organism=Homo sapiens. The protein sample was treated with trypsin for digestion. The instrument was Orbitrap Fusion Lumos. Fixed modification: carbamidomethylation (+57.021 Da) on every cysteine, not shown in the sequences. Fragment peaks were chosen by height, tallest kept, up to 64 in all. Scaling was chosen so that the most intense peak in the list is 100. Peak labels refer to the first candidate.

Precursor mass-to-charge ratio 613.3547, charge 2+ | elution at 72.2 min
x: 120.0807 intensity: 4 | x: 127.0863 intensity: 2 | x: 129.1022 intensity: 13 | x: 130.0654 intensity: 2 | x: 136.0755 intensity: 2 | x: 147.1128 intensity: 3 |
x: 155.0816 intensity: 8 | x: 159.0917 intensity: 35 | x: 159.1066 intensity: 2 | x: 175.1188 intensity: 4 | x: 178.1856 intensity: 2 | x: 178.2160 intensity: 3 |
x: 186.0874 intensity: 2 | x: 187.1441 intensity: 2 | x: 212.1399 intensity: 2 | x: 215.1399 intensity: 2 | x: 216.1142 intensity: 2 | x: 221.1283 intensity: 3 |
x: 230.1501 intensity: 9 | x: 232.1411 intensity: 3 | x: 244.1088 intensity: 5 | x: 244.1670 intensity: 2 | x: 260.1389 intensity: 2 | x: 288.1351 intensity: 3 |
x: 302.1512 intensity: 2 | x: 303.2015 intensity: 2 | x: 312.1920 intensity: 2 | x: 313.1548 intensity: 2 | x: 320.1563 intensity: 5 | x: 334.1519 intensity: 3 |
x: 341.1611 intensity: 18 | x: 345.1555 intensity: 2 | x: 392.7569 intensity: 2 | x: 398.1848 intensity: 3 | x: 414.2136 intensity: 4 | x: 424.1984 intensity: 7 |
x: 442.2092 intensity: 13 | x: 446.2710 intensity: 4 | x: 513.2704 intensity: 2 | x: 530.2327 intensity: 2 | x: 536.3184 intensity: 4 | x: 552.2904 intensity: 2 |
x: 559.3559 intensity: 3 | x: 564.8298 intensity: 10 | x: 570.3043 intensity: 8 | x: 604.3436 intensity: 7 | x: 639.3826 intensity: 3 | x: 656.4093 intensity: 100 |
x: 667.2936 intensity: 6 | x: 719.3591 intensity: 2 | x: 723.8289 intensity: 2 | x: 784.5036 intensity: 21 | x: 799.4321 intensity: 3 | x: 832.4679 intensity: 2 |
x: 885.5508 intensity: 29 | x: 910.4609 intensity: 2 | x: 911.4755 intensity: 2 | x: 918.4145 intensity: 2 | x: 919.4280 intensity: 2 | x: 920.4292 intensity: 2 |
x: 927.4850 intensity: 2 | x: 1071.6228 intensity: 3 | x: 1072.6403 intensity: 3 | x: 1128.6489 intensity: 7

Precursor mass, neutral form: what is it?
Take the m/z, subtract 1.00728, multiply what remains by 2, and you get 1224.695 Da.

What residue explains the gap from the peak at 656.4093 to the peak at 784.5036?
gap=128.0943; residue=lysine (K); residue mass=128.0950

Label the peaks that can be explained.
127.0863 -> a2, 155.0816 -> b2, 159.0917 -> imm. W, 175.1188 -> y1, 187.1441 -> internal-IT-CO, 212.1399 -> internal-TK-H2O, 215.1399 -> internal-IT, 216.1142 -> internal-GW-CO, 230.1501 -> internal-TK, 232.1411 -> y2, 244.1088 -> internal-GW, 260.1389 -> internal-WT-CO, 288.1351 -> internal-WT, 312.1920 -> internal-PIT, 341.1611 -> b3, 345.1555 -> internal-GWT, 392.7569 -> y7²⁺, 414.2136 -> a4, 424.1984 -> b4-H2O, 442.2092 -> b4, 446.2710 -> y4, 536.3184 -> y9²⁺, 552.2904 -> b5-H2O, 559.3559 -> y5, 564.8298 -> y10²⁺, 570.3043 -> b5, 639.3826 -> y6-NH3, 656.4093 -> y6, 784.5036 -> y7, 885.5508 -> y8, 1071.6228 -> y9, 1128.6489 -> y10

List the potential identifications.
- PGWTKPITIGR (prob. 99%)

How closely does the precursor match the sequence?
Using the theoretical m/z of 613.3562, one obtains an error of -2.5 ppm.

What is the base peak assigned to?
m/z 656.4093 is y6: the last 6 residues (PITIGR), charge 1+.